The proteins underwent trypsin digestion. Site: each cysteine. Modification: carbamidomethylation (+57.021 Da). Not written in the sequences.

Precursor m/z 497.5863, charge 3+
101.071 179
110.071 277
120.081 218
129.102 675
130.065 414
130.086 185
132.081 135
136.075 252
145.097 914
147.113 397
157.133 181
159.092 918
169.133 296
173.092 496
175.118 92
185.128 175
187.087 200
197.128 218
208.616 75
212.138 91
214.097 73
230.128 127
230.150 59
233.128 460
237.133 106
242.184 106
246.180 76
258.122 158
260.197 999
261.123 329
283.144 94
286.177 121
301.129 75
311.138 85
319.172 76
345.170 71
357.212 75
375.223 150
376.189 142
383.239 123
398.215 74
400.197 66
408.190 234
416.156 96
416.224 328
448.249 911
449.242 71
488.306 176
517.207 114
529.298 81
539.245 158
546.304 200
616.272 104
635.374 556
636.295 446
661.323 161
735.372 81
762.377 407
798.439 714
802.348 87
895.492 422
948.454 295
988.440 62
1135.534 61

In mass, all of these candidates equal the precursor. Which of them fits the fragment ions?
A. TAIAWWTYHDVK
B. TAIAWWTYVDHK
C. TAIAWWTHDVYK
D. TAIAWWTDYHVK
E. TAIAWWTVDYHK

The answer is D, TAIAWWTDYHVK.

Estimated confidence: firm
Peak annotations:
110.071  imm. H
129.102  y1-H2O
130.086  y1-NH3
136.075  imm. Y
145.097  a2
147.113  y1
159.092  imm. W
173.092  b2
246.180  y2
286.177  b3
357.212  b4
383.239  y3
400.197  int. YHV
416.156  int. DYH
517.207  int. TDYH
546.304  y4
661.323  y5
762.377  y6
948.454  y7